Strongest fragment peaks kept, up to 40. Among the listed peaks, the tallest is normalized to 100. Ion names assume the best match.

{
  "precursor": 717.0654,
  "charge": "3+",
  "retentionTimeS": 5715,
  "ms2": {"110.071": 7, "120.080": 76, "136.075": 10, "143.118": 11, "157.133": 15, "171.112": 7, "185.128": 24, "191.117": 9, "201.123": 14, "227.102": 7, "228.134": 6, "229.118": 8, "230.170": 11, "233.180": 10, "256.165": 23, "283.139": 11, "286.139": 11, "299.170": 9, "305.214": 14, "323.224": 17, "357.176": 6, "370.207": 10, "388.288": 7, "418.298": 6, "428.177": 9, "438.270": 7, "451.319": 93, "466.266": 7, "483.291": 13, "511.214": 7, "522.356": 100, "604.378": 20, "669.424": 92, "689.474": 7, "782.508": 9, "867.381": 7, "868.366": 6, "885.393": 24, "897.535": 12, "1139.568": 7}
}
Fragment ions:
451.319 → y1
522.356 → y2
669.424 → y3
782.508 → y4
897.535 → y5
185.128 → b2
256.165 → b3
483.291 → b5
1139.568 → b12
466.266 → b5-NH3
157.133 → a2
143.118 → internal GL-CO
171.112 → internal GL
201.123 → internal LD-CO
227.102 → internal PE
228.134 → internal LN
229.118 → internal LD
286.139 → internal GLD
299.170 → internal ALN
357.176 → internal AGLD
370.207 → internal AALN
428.177 → internal NPES
120.080 → F immonium
305.214 → whole tag
Putative peptide: LAALNPESNTAGLDIFAK[TMTpro] 0.99
Elemental formula: C90[13C]7H158N22[15N]2O30 | Calculated monoisotopic mass: 2148.1751 Da | Error: -0.4 ppm | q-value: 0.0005

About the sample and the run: This one is from Homo sapiens. The peptides result from digestion with trypsin. The measurements used Orbitrap Exploris 480 as the mass spectrometer and HCD for fragmentation.